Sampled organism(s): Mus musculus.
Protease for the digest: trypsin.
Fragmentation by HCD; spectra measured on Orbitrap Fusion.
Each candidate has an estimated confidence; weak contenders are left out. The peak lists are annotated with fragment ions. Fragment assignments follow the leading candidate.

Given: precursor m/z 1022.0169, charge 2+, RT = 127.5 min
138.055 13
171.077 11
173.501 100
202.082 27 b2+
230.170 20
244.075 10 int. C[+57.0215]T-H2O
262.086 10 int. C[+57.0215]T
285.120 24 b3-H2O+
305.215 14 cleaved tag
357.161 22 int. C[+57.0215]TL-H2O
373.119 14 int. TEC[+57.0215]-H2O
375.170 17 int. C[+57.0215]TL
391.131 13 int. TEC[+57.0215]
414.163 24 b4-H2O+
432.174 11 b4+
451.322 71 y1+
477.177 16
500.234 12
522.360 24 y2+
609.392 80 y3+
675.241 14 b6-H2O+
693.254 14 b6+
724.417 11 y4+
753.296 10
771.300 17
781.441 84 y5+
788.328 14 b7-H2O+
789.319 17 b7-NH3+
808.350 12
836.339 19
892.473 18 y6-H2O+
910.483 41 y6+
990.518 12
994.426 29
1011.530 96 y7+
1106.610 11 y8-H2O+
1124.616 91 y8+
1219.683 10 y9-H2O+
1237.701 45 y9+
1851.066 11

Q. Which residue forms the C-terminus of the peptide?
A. K, lysine.

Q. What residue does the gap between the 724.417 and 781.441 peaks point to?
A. gap=57.024; residue=glycine (G); residue mass=57.021

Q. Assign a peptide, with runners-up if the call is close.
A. NSTEC[+57.0215]TLILTEGDSAK[+304.2071] 99%

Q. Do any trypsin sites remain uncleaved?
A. No, none.

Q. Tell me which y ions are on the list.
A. y1, y2, y3, y4, y5, y6, y7, y8 and y9.

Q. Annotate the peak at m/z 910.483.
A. What appears at m/z 910.483 is y6+, namely the last 6 residues (EGDSAK), charge 1+.

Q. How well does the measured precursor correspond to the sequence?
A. Taking 1022.0154 as the calculated m/z, the error equals +1.5 ppm.